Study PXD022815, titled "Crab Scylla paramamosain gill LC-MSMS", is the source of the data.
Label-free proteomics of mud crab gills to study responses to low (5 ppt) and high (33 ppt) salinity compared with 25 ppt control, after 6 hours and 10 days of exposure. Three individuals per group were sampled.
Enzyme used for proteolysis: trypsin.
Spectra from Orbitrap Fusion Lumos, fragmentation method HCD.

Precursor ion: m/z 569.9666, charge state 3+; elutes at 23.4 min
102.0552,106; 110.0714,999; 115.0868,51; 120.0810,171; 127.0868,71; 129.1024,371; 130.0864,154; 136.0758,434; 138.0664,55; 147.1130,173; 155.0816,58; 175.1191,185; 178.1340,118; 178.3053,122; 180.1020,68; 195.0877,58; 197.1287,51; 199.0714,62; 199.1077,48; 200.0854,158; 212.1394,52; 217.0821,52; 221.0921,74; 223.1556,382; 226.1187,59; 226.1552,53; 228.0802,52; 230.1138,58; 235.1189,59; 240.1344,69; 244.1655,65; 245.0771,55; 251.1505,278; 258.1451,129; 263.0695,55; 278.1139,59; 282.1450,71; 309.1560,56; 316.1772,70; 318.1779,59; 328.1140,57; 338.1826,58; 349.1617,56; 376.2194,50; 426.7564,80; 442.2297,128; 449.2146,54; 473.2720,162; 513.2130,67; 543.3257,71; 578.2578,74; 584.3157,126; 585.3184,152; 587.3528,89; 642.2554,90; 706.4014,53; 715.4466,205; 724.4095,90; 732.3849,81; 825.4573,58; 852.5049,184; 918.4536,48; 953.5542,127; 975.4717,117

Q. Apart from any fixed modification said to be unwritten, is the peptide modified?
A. Yes, this peptide carries oxidation on M3.

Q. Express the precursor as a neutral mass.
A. By the relation M = (m/z − 1.00728) × 3, M is 1706.878 Da.

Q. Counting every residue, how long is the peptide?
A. The peptide is 14 residues long.

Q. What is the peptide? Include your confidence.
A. HLM[+15.9949]DELTHGRLLEK
Match confidence: 99%

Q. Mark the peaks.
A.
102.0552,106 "imm(E)"; 110.0714,999 "imm(H)"; 115.0868,51 "n/a"; 120.0810,171 "n/a"; 127.0868,71 "n/a"; 129.1024,371 "y1-H2O"; 130.0864,154 "y1-NH3"; 136.0758,434 "n/a"; 138.0664,55 "n/a"; 147.1130,173 "y1"; 155.0816,58 "n/a"; 175.1191,185 "n/a"; 178.1340,118 "n/a"; 178.3053,122 "n/a"; 180.1020,68 "n/a"; 195.0877,58 "n/a"; 197.1287,51 "n/a"; 199.0714,62 "n/a"; 199.1077,48 "n/a"; 200.0854,158 "n/a"; 212.1394,52 "n/a"; 217.0821,52 "n/a"; 221.0921,74 "n/a"; 223.1556,382 "a2"; 226.1187,59 "n/a"; 226.1552,53 "n/a"; 228.0802,52 "n/a"; 230.1138,58 "n/a"; 235.1189,59 "n/a"; 240.1344,69 "n/a"; 244.1655,65 "n/a"; 245.0771,55 "n/a"; 251.1505,278 "b2"; 258.1451,129 "y2-H2O"; 263.0695,55 "n/a"; 278.1139,59 "n/a"; 282.1450,71 "n/a"; 309.1560,56 "n/a"; 316.1772,70 "n/a"; 318.1779,59 "n/a"; 328.1140,57 "n/a"; 338.1826,58 "n/a"; 349.1617,56 "n/a"; 376.2194,50 "n/a"; 426.7564,80 "y7(2+)"; 442.2297,128 "n/a"; 449.2146,54 "b4-CH4SO"; 473.2720,162 "n/a"; 513.2130,67 "b4"; 543.3257,71 "n/a"; 578.2578,74 "b5-CH4SO"; 584.3157,126 "n/a"; 585.3184,152 "n/a"; 587.3528,89 "n/a"; 642.2554,90 "b5"; 706.4014,53 "n/a"; 715.4466,205 "y6"; 724.4095,90 "n/a"; 732.3849,81 "n/a"; 825.4573,58 "n/a"; 852.5049,184 "y7"; 918.4536,48 "n/a"; 953.5542,127 "y8"; 975.4717,117 "n/a"

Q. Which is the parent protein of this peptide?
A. Cryptocyanin (O3P69_003805, A0AAW0UDB6), residues 79 to 92 (shared; other genes: 7).

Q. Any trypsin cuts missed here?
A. 1 left uncut: after R10.